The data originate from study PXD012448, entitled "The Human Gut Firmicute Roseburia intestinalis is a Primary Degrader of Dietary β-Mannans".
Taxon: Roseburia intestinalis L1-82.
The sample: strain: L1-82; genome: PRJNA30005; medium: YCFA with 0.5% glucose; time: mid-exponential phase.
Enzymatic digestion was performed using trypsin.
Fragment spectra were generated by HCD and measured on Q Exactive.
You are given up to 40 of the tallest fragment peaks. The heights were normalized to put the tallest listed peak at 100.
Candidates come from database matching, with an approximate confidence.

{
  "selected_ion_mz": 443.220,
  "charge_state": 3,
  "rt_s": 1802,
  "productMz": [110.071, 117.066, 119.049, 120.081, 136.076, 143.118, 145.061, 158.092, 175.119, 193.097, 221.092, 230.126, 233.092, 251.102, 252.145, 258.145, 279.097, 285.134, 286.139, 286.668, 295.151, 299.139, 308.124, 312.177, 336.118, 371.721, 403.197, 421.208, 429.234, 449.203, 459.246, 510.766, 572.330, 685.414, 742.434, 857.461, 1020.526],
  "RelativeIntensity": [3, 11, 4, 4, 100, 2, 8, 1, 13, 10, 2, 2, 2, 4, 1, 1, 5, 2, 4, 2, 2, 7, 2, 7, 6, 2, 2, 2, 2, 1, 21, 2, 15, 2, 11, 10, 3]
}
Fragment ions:
175.119  y1 +R
312.177  y2 +H
459.246  y3 +F
230.126  y3(2+)
572.330  y4 +I
286.668  y4(2+)
685.414  y5 +L
742.434  y6 +G
371.721  y6(2+)
857.461  y7 +D
429.234  y7(2+)
1020.526  y8 +Y
510.766  y8(2+)
145.061  b2 +SG
308.124  b3 +Y
158.092  y1-17
295.151  y2-17
117.066  a2
193.097  int GY-28
221.092  int GY
251.102  int YD-28
279.097  int YD
285.134  int FH
286.139  int DGL
336.118  int YDG
449.203  int YDGL
110.071  immonium H
120.081  immonium F
136.076  immonium Y
ID: SGYYDGLIFHR 99%
Matched intensity: 92%; Cleavages seen: 9 of 10; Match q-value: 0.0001; Species: Roseburia intestinalis